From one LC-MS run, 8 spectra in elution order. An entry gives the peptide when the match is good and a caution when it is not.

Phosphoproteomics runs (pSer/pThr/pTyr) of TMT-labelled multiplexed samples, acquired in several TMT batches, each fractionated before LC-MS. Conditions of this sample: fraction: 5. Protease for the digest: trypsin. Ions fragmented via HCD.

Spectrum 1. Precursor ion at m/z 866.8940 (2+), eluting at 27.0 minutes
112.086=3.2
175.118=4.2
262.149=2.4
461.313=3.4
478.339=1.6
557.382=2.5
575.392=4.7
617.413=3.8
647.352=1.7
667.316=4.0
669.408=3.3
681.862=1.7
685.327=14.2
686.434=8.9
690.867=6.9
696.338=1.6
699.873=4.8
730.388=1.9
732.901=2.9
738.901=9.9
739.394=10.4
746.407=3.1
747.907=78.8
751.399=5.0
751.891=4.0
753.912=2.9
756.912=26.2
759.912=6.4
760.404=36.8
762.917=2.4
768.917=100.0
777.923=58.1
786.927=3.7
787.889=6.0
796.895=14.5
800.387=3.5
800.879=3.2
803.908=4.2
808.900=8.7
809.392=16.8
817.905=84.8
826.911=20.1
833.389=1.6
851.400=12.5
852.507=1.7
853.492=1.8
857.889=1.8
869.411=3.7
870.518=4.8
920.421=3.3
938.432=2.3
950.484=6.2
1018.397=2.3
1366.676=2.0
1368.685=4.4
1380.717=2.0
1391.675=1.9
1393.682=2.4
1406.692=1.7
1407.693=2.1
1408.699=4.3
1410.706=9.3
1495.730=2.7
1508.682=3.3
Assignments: R-NH3 immonium (112.09); y1 (175.12); y2 (262.15); b1 (461.31); b2 (617.41); y5-H2O (667.32); y5 (685.33); b3-H3PO4 (686.43); precursor-H3PO4++ (817.91); y7-H3PO4 (851.40); precursor-H2O++ (857.89); b5-H3PO4 (950.48); y8-H3PO4 (1018.40)
What it could be: {"[+304.2071]-RRS[+79.9663]PS[+79.9663]PYYSR": 0.65, "[+304.2071]-RRS[+79.9663]PSPYYS[+79.9663]R": 0.15}
The fragments leave the site open.

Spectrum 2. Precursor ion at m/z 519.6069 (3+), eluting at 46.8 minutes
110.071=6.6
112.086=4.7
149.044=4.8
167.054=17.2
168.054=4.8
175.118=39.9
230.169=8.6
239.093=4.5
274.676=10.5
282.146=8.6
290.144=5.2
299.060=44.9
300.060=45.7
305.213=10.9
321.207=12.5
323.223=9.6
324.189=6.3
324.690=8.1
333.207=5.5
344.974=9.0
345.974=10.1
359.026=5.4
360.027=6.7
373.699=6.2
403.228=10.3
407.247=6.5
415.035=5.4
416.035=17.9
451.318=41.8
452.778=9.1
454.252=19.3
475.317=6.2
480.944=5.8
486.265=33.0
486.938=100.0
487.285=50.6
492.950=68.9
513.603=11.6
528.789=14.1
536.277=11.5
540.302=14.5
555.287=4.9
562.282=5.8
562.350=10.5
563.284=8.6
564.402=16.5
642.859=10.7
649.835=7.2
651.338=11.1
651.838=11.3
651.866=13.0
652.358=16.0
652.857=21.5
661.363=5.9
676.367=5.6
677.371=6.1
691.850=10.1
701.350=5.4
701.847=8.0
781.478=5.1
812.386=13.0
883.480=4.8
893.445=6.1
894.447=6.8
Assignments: R-NH3 immonium (112.09); y1 (175.12); y2 (290.14); whole tag (305.21); b6++ (452.78); b2 (475.32); y4 (486.27); b7-H3PO4++ (487.29); precursor-H2O+++ (513.60); b7++ (536.28); y5-H3PO4 (555.29); b3 (562.35); b10-H3PO4++ (642.86); b10++ (691.85)
What it could be: {"[+304.2071]-VASVSRS[+79.9663]PVDR": 0.98}

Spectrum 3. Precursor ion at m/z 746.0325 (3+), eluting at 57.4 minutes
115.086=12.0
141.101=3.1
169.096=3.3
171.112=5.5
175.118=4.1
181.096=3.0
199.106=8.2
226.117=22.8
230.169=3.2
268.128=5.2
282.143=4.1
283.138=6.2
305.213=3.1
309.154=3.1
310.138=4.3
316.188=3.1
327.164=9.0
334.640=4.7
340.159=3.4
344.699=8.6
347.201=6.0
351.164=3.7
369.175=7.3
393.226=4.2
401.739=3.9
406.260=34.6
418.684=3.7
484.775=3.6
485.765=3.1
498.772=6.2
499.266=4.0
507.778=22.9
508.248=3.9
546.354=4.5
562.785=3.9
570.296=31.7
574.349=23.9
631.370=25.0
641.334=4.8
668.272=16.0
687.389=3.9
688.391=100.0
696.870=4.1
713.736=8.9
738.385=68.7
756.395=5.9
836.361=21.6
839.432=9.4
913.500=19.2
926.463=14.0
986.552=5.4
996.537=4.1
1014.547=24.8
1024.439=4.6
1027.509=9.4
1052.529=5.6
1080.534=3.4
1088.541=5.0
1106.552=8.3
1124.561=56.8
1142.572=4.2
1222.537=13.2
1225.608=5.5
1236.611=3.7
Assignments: PA-CO internal (141.10); PA internal (169.10); TP-CO internal (171.11); y1 (175.12); TP-H2O internal (181.10); TP internal (199.11); PQ internal (226.12); GPQ internal (283.14); whole tag (305.21); PQT-H2O internal (309.15); PQT internal (327.16); y6++ (334.64); GGPQ internal (340.16); y3 (347.20); b1 (406.26); y8++ (418.68); PAGGPQ internal (508.25); a3 (546.35); y12-H3PO4++ (562.79); y6-H3PO4 (570.30); b3 (574.35); b4 (631.37); y7-H3PO4 (641.33); y6 (668.27); b5 (688.39); y8-H3PO4 (738.39); y8 (836.36); y9-H3PO4 (839.43); b7 (913.50); y10-H3PO4 (926.46); a8 (986.55); b8-H2O (996.54); b8 (1014.55); y10 (1024.44); y11-H3PO4 (1027.51); y12-H3PO4 (1124.56); y12 (1222.54); y13-H3PO4 (1225.61)
What it could be: {"[+304.2071]-TPAGGPQTPTSTPAPGS[+79.9663]ATR": 0.95}

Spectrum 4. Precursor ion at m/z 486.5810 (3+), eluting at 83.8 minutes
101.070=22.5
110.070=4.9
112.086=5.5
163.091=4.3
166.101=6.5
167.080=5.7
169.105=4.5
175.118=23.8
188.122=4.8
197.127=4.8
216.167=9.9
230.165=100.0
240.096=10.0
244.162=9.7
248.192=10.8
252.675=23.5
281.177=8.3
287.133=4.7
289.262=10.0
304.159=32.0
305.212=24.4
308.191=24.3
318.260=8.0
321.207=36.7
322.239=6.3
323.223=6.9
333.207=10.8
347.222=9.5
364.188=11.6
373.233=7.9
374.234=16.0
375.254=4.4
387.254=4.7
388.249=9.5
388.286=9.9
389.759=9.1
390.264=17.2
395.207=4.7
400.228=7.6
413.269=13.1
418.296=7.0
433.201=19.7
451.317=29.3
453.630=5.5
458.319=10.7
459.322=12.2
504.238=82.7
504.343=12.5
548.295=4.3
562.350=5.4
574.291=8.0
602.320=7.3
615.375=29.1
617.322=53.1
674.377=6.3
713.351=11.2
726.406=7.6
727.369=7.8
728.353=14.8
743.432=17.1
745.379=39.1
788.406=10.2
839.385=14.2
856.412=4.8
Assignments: Q immonium (101.07); R-NH3 immonium (112.09); y1 (175.12); y2-NH3 (287.13); y2 (304.16); whole tag (305.21); y6-H2O++ (364.19); y3 (433.20); y4 (504.24); b3-H3PO4 (615.38); y5 (617.32); b3 (713.35); y6-H2O (727.37); y6-NH3 (728.35); b4-H3PO4 (743.43); y6 (745.38); y7-NH3 (856.41)
What it could be: {"[+304.2071]-S[+79.9663]LQQLAEER": 0.99}

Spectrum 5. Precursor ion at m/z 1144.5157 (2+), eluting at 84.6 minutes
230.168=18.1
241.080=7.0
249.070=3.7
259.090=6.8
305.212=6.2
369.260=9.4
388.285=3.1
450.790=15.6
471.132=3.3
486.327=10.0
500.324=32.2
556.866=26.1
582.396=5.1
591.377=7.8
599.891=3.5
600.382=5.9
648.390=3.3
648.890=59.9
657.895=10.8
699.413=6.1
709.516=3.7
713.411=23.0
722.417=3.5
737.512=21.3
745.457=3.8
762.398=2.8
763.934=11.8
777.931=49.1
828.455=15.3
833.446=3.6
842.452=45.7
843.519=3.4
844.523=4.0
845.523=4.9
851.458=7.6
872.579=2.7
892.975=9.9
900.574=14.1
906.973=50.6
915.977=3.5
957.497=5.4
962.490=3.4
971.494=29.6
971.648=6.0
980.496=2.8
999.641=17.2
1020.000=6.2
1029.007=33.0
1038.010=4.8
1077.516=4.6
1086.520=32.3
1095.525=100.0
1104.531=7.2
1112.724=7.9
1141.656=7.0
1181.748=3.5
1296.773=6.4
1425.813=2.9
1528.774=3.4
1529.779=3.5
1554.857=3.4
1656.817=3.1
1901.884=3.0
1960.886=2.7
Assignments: none made
What it could be: unidentified

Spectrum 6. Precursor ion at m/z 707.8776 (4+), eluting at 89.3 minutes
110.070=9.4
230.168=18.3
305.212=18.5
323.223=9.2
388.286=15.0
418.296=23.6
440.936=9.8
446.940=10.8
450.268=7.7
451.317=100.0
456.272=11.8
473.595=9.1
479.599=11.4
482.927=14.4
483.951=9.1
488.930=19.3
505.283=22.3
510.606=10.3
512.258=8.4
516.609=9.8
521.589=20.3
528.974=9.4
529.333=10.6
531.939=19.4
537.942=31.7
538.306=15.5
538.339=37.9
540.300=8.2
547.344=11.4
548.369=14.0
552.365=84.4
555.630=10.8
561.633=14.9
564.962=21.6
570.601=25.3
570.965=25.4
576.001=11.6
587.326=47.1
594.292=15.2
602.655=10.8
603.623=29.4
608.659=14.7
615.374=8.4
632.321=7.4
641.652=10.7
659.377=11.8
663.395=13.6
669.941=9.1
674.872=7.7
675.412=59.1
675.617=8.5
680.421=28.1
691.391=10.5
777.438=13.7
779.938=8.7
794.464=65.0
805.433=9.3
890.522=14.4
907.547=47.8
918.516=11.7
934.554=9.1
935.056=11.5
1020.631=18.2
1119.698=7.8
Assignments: H immonium (110.07); whole tag (305.21); b1 (418.30); y1 (451.32); b8+++ (521.59); y2 (552.37); b9+++ (570.60); b5-H3PO4++ (587.33); b10+++ (603.62); y3-NH3 (663.40); y3 (680.42); y4-NH3 (777.44); y4 (794.46); y5-NH3 (890.52); y5 (907.55); y6 (1020.63); y7 (1119.70)
What it could be: {"[+304.2071]-IS[+79.9663]SK[+304.2071]S[+79.9663]PGHM[+15.9949]VILNQTK[+304.2071]": 0.45, "[+304.2071]-ISS[+79.9663]K[+304.2071]S[+79.9663]PGHM[+15.9949]VILNQTK[+304.2071]": 0.40, "[+304.2071]-IS[+79.9663]S[+79.9663]K[+304.2071]SPGHM[+15.9949]VILNQTK[+304.2071]": 0.05}
The fragments leave the site open.

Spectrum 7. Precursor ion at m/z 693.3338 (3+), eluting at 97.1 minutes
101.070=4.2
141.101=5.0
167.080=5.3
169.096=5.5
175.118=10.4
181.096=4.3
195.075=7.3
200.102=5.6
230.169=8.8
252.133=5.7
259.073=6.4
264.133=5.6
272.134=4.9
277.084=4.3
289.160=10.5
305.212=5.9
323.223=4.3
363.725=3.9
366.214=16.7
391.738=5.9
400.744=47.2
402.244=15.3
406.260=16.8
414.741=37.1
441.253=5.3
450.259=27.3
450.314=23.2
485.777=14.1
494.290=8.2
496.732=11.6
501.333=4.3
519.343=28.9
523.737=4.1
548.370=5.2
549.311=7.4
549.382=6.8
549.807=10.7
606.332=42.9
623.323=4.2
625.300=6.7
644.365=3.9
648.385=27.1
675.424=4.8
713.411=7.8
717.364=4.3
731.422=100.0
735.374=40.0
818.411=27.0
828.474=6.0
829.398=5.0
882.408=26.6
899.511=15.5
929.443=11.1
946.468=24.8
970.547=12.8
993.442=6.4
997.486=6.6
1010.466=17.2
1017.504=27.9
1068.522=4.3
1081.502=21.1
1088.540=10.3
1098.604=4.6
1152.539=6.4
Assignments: Q immonium (101.07); PA-CO internal (141.10); PA internal (169.10); y1 (175.12); AQ internal (200.10); M[+15.9949]E-H2O internal (259.07); y2-NH3 (272.13); M[+15.9949]E internal (277.08); y2 (289.16); whole tag (305.21); y3 (402.24); b1 (406.26); y8-H2O++ (496.73); b2-H2O (501.33); b2 (519.34); y4 (549.31); y5 (606.33); y11++ (625.30); b3 (648.39); y6-H2O (717.36); b4-H3PO4 (731.42); y6 (735.37); y7-CH4SO (818.41); b5-H3PO4 (828.47); b4 (829.40); y7 (882.41); b6-H3PO4 (899.51); y8-CH4SO (946.47); b7-H3PO4 (970.55); y8-NH3 (993.44); b6 (997.49); y8 (1010.47); y9-CH4SO (1017.50); b7 (1068.52); y9 (1081.50); y10-CH4SO (1088.54); b8-H3PO4 (1098.60); y10 (1152.54)
What it could be: {"[+304.2071]-TLET[+79.9663]PAAQM[+15.9949]EGFLNR": 0.99}

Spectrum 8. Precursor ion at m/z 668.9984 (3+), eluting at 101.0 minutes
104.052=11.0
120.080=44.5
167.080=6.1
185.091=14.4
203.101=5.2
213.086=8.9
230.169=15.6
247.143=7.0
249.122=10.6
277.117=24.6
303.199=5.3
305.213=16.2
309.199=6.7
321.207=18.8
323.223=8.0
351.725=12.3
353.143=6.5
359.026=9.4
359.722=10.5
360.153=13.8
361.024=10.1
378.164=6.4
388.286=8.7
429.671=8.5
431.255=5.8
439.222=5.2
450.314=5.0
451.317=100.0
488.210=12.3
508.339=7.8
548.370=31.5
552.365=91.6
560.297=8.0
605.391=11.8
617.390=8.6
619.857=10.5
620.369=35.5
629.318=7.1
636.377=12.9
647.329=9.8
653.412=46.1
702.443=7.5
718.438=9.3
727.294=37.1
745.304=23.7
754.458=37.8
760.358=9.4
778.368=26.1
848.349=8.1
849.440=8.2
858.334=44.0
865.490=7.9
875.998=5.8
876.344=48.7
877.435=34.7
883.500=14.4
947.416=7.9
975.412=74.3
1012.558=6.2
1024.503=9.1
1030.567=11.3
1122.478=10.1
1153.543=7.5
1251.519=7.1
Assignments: M immonium (104.05); F immonium (120.08); TT-H2O internal (185.09); TT internal (203.10); VF internal (247.14); FE-CO internal (249.12); FE internal (277.12); whole tag (305.21); FET-H2O internal (360.15); FET internal (378.16); b2-H3PO4 (431.26); y1 (451.32); y2 (552.37); b3-H3PO4 (560.30); b4-H3PO4 (647.33); y3 (653.41); b4-H2O (727.29); b4 (745.30); y4 (754.46); b5-H3PO4 (778.37); a5 (848.35); b5-H2O (858.33); y5-H2O (865.49); b5 (876.34); b6-H3PO4 (877.44); y5 (883.50); a6 (947.42); b6 (975.41); y6-H2O (1012.56); b7-H3PO4 (1024.50); y6 (1030.57); b7 (1122.48); b8-H3PO4 (1153.54); b8 (1251.52)
What it could be: {"[+304.2071]-GS[+79.9663]ESMVFETTTK[+304.2071]": 0.95}